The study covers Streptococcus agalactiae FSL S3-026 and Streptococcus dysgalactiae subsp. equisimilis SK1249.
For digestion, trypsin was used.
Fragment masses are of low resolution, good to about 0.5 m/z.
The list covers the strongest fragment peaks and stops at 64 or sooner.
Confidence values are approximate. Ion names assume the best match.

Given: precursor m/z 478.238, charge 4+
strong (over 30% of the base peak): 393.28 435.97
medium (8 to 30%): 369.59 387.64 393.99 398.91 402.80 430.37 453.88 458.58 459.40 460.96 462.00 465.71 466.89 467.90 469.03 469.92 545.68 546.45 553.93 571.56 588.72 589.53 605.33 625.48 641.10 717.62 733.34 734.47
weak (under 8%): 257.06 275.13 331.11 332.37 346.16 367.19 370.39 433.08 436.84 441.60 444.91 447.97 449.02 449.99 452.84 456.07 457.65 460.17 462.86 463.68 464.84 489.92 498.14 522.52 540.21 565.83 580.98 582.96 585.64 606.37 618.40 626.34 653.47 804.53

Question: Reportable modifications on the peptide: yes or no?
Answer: No.

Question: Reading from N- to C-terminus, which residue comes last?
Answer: K = lysine.

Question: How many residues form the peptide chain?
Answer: A total of 17 residues.

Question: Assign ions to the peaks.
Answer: 346.16 (y(3)); 402.80 (y(7)++); 466.89 (y(8)++); 489.92 (b(9)++); 553.93 (b(10)++); 571.56 (y(15)+++); 605.33 (y(5)); 606.37 (y(5) isotope); 653.47 (b(12)++); 717.62 (b(13)++); 733.34 (y(6)); 734.47 (y(6) isotope); 804.53 (y(7))

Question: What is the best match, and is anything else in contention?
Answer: VVNHVNSNNQAQQMAQK [almost certain, 99%]

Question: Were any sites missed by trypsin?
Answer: Missed sites: 0.

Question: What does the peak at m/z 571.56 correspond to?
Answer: m/z 571.56 is labelled y(15)+++, which refers to the last 15 residues (NHVNSNNQAQQMAQK), charge 3+.